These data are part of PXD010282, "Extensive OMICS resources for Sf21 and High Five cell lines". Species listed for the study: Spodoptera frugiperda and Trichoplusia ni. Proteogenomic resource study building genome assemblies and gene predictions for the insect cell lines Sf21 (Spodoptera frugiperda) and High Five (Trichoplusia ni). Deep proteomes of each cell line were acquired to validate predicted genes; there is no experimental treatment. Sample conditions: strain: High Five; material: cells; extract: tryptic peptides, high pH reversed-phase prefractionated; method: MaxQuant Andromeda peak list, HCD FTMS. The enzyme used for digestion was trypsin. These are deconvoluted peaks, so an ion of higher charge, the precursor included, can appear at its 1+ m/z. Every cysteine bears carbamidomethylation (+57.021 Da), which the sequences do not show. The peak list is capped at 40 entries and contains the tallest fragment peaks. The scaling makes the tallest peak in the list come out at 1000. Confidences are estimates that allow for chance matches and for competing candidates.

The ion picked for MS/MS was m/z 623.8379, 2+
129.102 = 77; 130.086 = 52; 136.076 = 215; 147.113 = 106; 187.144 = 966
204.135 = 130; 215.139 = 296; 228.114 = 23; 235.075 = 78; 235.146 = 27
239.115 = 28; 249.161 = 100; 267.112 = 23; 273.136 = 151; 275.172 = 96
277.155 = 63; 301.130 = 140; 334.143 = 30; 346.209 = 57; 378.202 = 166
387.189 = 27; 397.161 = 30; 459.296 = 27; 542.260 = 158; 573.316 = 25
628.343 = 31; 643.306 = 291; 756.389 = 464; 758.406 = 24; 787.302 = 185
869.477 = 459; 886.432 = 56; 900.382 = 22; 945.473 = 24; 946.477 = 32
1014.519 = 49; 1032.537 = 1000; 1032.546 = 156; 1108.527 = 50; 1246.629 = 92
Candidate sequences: {"TIYLITHEEK": "near certain"}
Formula: C57H91N13O18
Theoretical neutral mass: 1245.6605 Da
Backbone bonds with an ion: 7 of 9
Neutral mass: 1245.661 Da
Residues the ladder does not order: H7-E9
Explained peaks: {"147.113": "y1", "542.260": "y4", "643.306": "y5", "756.389": "y6", "869.477": "y7", "1032.537": "y8", "573.316": "y9²⁺", "215.139": "b2", "378.202": "b3", "129.102": "y1-H2O", "130.086": "y1-NH3", "387.189": "y3-H2O", "1014.519": "y8-H2O", "187.144": "a2", "239.115": "internal-TH", "249.161": "internal-IY-CO", "267.112": "internal-HE", "277.155": "internal-IY", "136.076": "imm(Y)"}